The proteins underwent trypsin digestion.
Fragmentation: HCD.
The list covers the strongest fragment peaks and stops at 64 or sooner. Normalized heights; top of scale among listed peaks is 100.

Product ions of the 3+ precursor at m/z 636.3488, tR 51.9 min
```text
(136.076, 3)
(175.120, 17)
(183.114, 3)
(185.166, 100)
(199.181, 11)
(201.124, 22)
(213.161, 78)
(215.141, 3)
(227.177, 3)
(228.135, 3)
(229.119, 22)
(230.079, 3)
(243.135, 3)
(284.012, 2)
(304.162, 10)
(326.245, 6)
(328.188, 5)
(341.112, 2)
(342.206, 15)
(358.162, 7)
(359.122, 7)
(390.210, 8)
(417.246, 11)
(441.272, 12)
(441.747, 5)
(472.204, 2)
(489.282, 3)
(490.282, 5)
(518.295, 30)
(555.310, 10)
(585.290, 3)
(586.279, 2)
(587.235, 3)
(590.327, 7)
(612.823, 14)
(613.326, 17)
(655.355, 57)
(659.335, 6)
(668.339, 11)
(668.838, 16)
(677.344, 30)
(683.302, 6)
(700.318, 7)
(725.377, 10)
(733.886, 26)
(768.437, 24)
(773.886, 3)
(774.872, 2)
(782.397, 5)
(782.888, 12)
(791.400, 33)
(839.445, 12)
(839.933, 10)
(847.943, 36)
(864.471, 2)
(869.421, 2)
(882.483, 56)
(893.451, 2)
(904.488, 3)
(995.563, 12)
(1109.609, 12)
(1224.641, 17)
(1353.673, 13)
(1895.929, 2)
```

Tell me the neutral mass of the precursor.
Take the m/z, subtract 1.00728, multiply what remains by 3, and you get 1906.025 Da.

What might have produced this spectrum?
VLLDIQ[Deamidated]DNINIHTIER
How sure: 0.99

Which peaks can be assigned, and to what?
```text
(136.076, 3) unassigned
(175.120, 17) y1
(183.114, 3) unassigned
(185.166, 100) a2
(199.181, 11) internal-LL-CO
(201.124, 22) internal-LD-CO
(213.161, 78) b2
(215.141, 3) internal-TI
(227.177, 3) internal-LL
(228.135, 3) internal-NI
(229.119, 22) internal-LD
(230.079, 3) internal-DN
(243.135, 3) internal-IQ[Deamidated]
(284.012, 2) unassigned
(304.162, 10) y2
(326.245, 6) b3
(328.188, 5) unassigned
(341.112, 2) unassigned
(342.206, 15) internal-LLD
(358.162, 7) internal-DIQ[Deamidated]
(359.122, 7) internal-Q[Deamidated]DN
(390.210, 8) unassigned
(417.246, 11) y3
(441.272, 12) b4
(441.747, 5) y7++
(472.204, 2) internal-IQ[Deamidated]DN
(489.282, 3) y8-H2O++
(490.282, 5) unassigned
(518.295, 30) y4
(555.310, 10) y9++
(585.290, 3) unassigned
(586.279, 2) unassigned
(587.235, 3) unassigned
(590.327, 7) unassigned
(612.823, 14) y10++
(613.326, 17) y10++ isotope
(655.355, 57) y5
(659.335, 6) unassigned
(668.339, 11) y11-H2O++
(668.838, 16) y11-H2O++ isotope
(677.344, 30) y11++
(683.302, 6) unassigned
(700.318, 7) unassigned
(725.377, 10) y12-NH3++
(733.886, 26) y12++
(768.437, 24) y6
(773.886, 3) unassigned
(774.872, 2) unassigned
(782.397, 5) y13-H2O++
(782.888, 12) y13-NH3++
(791.400, 33) y13++
(839.445, 12) unassigned
(839.933, 10) unassigned
(847.943, 36) y14++
(864.471, 2) y7-H2O
(869.421, 2) unassigned
(882.483, 56) y7
(893.451, 2) unassigned
(904.488, 3) y15++
(995.563, 12) y8
(1109.609, 12) y9
(1224.641, 17) y10
(1353.673, 13) y11
(1895.929, 2) unassigned
```